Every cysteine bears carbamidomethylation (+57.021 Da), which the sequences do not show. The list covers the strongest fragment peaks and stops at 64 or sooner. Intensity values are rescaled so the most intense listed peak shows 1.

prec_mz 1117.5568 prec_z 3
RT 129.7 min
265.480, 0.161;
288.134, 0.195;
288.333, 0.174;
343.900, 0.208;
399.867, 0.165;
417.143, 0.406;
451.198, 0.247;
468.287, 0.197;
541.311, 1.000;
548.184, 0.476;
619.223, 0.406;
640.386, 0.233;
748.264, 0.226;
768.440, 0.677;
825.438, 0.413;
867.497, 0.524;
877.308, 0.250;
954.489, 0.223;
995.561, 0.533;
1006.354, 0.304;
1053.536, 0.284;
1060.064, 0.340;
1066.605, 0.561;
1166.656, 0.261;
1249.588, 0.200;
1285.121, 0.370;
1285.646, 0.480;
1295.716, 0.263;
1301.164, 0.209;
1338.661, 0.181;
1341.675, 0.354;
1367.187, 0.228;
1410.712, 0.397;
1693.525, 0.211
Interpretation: (ac)-MENMAEEELLPLEKEEVEVAQVQVPTPAR
Reliability: 90%
Alternatives: none
PTMs: acetylation on the N-terminus | Elemental formula: C144H236N36O51S2 | Precursor mass error: +1.9 ppm | Bonds covered: 13 of 28 | Protein's organism: Homo sapiens | Residues whose order the peaks leave open: M1-N3, P11-V19, P25-R29
Peak identities:
265.480, 0.161 = n/a;
288.134, 0.195 = n/a;
288.333, 0.174 = n/a;
343.900, 0.208 = n/a;
399.867, 0.165 = n/a;
417.143, 0.406 = b3;
451.198, 0.247 = n/a;
468.287, 0.197 = n/a;
541.311, 1.000 = y5;
548.184, 0.476 = b4;
619.223, 0.406 = b5;
640.386, 0.233 = y6;
748.264, 0.226 = b6;
768.440, 0.677 = y7;
825.438, 0.413 = n/a;
867.497, 0.524 = y8;
877.308, 0.250 = b7;
954.489, 0.223 = n/a;
995.561, 0.533 = y9;
1006.354, 0.304 = b8;
1053.536, 0.284 = n/a;
1060.064, 0.340 = y19++;
1066.605, 0.561 = y10;
1166.656, 0.261 = n/a;
1249.588, 0.200 = n/a;
1285.121, 0.370 = n/a;
1285.646, 0.480 = n/a;
1295.716, 0.263 = n/a;
1301.164, 0.209 = n/a;
1338.661, 0.181 = n/a;
1341.675, 0.354 = n/a;
1367.187, 0.228 = n/a;
1410.712, 0.397 = n/a;
1693.525, 0.211 = n/a

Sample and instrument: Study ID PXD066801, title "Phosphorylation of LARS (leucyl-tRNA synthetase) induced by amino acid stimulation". Source species: Homo sapiens. Enzymatic digestion was performed using trypsin. Recorded on Orbitrap Eclipse.